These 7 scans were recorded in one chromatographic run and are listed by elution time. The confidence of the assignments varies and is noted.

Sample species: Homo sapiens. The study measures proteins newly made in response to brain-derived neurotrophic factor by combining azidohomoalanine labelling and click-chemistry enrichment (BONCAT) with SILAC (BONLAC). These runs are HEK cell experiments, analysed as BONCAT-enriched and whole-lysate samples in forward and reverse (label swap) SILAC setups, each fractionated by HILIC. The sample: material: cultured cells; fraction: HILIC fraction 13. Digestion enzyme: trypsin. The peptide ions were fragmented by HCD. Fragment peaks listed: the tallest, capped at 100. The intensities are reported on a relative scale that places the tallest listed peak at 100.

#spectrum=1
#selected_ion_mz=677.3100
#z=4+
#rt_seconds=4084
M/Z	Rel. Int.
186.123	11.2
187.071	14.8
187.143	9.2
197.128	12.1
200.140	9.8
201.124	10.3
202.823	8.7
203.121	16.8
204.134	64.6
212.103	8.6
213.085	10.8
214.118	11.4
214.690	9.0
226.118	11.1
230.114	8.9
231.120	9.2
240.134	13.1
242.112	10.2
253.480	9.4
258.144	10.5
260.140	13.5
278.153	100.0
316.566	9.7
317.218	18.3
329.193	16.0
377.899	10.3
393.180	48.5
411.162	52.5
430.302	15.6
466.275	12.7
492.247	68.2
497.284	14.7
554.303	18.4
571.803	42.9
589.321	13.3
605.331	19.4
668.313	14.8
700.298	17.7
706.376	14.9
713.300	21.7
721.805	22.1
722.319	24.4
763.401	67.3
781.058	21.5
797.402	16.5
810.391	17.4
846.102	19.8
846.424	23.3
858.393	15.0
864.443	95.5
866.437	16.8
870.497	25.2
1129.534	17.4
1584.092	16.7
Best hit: AKHTQENC(+57.02)ETWGVN(+0.98)GETGTLVDMK
How sure: 85%
Formula: C112H176N32O42S2; Matched intensity: 44%; Cleavages seen: 9 of 23; Protein match: T-complex protein 1 subunit gamma (CCT3, P49368)
Matched peaks:
187.071 → GE internal
200.140 → b2
212.103 → TQ-H2O internal
230.114 → TQ internal
260.140 → y2-H2O
278.153 → y2
393.180 → y3
492.247 → y4
605.331 → y5
706.376 → y6
713.300 → b12-NH3++
721.805 → b12++
763.401 → y7
846.424 → y8-H2O
864.443 → y8

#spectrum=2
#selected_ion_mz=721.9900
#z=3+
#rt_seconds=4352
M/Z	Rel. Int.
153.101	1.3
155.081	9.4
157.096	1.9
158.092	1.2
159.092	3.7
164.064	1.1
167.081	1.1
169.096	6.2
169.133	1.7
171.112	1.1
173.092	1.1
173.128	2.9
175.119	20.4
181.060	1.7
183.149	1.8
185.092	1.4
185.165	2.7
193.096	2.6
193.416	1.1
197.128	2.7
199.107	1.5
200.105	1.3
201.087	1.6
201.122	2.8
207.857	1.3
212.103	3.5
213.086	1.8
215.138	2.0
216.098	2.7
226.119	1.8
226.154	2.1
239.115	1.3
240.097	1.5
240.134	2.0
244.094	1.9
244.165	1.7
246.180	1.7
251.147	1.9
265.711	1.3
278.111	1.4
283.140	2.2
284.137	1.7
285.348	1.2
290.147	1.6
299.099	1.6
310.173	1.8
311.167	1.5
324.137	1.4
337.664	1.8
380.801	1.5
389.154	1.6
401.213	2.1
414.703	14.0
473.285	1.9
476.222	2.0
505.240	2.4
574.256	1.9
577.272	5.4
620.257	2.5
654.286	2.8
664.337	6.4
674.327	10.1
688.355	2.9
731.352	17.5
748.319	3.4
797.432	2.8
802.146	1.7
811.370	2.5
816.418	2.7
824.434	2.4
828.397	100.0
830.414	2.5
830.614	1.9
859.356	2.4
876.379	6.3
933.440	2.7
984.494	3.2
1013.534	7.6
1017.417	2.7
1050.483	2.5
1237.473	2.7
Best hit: AENN(+0.98)SEVGASGYGVPGPTWDR
How sure: 50%
Also possible: AEN(+0.98)NSEVGASGYGVPGPTWDR 45%
Same sequence; the site is what is uncertain.
Protein match: ATP-dependent RNA helicase A (DHX9, Q08211)
Matched peaks under the best match:
155.081 → PG internal
157.096 → VG internal
158.092 → y1-NH3
159.092 → W immonium
169.133 → VP-CO internal
171.112 → PT-CO internal
173.092 → a2
175.119 → y1
197.128 → VP internal
199.107 → PT internal
201.087 → b2
216.098 → GAS internal
244.094 → EN internal
278.111 → GYG internal
290.147 → y2
337.664 → y5++
414.703 → y7++
476.222 → y3
577.272 → y4
654.286 → PGPTWD internal
674.327 → y5
731.352 → y6
811.370 → y7-NH3
828.397 → y7
984.494 → y9
1017.417 → b11
1237.473 → b13

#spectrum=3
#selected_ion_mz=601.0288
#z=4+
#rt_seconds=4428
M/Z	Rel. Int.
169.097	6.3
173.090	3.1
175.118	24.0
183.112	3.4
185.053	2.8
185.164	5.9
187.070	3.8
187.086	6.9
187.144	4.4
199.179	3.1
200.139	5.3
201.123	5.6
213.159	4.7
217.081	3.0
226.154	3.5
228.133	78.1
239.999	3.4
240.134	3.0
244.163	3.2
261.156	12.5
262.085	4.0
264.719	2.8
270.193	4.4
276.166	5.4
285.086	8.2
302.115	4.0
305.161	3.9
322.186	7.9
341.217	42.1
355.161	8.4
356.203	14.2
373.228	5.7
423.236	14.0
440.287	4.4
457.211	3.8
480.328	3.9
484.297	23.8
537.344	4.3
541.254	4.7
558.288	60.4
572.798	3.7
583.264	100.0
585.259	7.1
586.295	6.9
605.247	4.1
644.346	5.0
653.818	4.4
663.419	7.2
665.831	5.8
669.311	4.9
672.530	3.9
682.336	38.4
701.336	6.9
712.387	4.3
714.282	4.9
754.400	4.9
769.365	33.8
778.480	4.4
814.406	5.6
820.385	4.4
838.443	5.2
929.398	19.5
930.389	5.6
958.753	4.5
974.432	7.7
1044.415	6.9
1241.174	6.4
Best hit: RQAKPAADEGFWDC(+57.02)SVC(+57.02)TFR
How sure: 99%
Formula: C103H153N31O32S2; Matched intensity: 45%; Cleavages seen: 12 of 19; Protein match: RING1 and YY1-binding protein (RYBP, Q8N488)
Matched peaks:
169.097 → PA internal
175.118 → y1
187.070 → AD internal
200.139 → AK internal
226.154 → KP internal
240.134 → PAA internal
262.085 → C(+57.02)T internal
305.161 → y2-NH3
322.186 → y2
355.161 → PAAD internal
356.203 → b3
423.236 → y3
484.297 → b4
583.264 → y4
586.295 → b11++
682.336 → y5
769.365 → y6
838.443 → b8
929.398 → y7
1044.415 → y8

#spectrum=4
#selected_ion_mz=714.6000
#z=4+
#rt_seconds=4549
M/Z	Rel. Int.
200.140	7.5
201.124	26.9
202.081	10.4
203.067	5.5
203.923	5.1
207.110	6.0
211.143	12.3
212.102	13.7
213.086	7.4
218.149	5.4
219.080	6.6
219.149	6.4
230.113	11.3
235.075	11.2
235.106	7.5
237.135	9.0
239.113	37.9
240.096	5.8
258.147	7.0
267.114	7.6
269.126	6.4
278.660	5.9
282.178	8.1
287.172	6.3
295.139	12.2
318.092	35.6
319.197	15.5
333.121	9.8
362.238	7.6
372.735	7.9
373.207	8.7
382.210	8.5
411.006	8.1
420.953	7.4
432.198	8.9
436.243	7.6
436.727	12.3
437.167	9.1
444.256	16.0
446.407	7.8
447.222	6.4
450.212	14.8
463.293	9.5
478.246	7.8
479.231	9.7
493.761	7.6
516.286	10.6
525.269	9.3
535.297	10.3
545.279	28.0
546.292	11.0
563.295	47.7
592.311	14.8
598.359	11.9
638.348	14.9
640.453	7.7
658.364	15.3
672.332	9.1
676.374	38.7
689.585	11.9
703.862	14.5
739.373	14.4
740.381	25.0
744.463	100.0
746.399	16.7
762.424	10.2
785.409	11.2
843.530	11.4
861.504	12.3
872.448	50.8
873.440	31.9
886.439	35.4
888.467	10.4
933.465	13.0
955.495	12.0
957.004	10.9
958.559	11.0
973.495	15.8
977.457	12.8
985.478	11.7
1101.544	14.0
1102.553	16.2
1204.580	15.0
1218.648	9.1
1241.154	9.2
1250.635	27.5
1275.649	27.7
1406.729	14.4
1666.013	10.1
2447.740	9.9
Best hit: SLSRPTTETQFSNMGMEDVPLATSKK
How sure: 99%
Formula: C120H199N33O43S2; Matched intensity: 32%; Cleavages seen: 13 of 25; Protein match: Spermatogenesis-associated serine-rich protein 2 (SPATS2, Q86XZ4)
Matched peaks:
201.124 → b2
333.121 → SNM internal
362.238 → y3
372.735 → y7++
373.207 → LATS internal
436.727 → b8++
444.256 → b4
463.293 → y4
478.246 → b9-H2O++
535.297 → y10-H2O++
598.359 → PLATSK internal
703.862 → y13++
744.463 → y7
843.530 → y8
872.448 → b8
955.495 → b9-H2O
958.559 → y9
973.495 → b9
1101.544 → b10
1102.553 → b10 13C
1218.648 → y11
1275.649 → y12

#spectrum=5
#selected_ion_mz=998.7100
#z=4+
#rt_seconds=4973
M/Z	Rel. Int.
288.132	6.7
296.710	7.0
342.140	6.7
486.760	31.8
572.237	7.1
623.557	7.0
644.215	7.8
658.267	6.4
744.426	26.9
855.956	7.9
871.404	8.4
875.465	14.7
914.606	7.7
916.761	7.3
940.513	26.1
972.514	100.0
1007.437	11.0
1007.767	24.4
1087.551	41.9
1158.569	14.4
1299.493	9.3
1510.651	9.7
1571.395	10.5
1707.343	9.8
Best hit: LIIREEADGN(+0.98)KMEEEEGAKGEDEEMADPMEDVIIR
How sure: 40%
Also possible: LIIREEADGNKMEEEEGAKGEDEEMADPMEDVIIR as its M+1 isotope 15%
The extra dalton could be deamidation or an isotope peak.
Matched peaks under the best match:
486.760 → y8++
572.237 → PMEDV internal
744.426 → y6
871.404 → b15-NH3++
875.465 → y7
940.513 → b8
972.514 → y8
1007.437 → b27+++
1007.767 → b27+++ 13C
1087.551 → y9
1158.569 → y10
1510.651 → b27++

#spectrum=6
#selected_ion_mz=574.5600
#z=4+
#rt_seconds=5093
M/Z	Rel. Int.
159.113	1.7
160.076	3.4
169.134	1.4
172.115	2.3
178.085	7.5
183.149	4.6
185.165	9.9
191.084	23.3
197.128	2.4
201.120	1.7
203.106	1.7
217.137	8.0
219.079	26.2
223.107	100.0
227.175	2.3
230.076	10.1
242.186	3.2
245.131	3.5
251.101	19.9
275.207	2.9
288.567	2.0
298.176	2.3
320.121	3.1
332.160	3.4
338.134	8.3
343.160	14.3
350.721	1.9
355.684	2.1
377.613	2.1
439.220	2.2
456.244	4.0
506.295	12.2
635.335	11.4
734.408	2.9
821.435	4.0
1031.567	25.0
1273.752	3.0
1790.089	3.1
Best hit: SYSMIVN(+0.98)NLLKPISVEGSSKK
How sure: 45%
Also possible: SYSMIVNN(+0.98)LLKPISVEGSSKK 40%
Same sequence; the site is what is uncertain.
Protein match: Calcyclin-binding protein (CACYBP, Q9HB71)
Matched peaks under the best match:
191.084 → SM-CO internal
217.137 → MI-CO internal
219.079 → SM internal
223.107 → a2
227.175 → LL internal
230.076 → N(+0.98)N internal
242.186 → LK internal
245.131 → MI internal
251.101 → b2
275.207 → y2
298.176 → PIS internal
320.121 → b3-H2O
332.160 → SMI internal
338.134 → b3
343.160 → N(+0.98)NL internal
456.244 → N(+0.98)NLL internal
506.295 → y5
635.335 → y6
734.408 → y7
821.435 → y8
1031.567 → y10

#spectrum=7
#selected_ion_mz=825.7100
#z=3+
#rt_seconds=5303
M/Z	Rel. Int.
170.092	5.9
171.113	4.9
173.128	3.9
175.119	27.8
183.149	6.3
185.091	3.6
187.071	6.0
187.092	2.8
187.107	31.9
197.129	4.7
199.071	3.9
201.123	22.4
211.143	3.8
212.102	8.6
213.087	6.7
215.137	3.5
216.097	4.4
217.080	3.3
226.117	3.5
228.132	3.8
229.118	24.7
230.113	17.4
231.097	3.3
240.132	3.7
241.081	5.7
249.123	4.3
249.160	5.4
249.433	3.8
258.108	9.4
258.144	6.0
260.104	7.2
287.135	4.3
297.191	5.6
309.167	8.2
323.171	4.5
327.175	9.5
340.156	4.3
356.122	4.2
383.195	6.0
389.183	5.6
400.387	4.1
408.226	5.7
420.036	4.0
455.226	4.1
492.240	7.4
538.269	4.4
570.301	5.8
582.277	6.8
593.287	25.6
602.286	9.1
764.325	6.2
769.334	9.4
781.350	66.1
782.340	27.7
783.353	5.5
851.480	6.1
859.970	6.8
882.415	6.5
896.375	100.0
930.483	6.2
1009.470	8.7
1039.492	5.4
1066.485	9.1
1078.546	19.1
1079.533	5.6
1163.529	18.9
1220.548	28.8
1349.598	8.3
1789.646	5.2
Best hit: SVASQFFTQEEGPGIDGMTTSER as its M+1 isotope
How sure: 90%
Formula: C104H160N28O40S; Matched intensity: 67%; Cleavages seen: 12 of 22; Protein match: Symplekin (SYMPK, Q92797)
Matched peaks:
171.113 → VA internal
175.119 → y1
187.071 → EG internal
187.092 → y3-H2O++
187.107 → b2
199.071 → SE-H2O internal
201.123 → ID-CO internal
212.102 → GPG internal
216.097 → SQ internal
217.080 → SE internal
229.118 → ID internal
230.113 → TQ internal
240.132 → b3-H2O
249.123 → FT internal
258.108 → QE internal
258.144 → b3
287.135 → y2-NH3
383.195 → PGID internal
455.226 → b5-H2O
492.240 → y4
582.277 → y11++
593.287 → y5
602.286 → b6-H2O
764.325 → y7-NH3
781.350 → y7
896.375 → y8
1009.470 → y9
1066.485 → y10
1163.529 → y11
1220.548 → y12
1349.598 → y13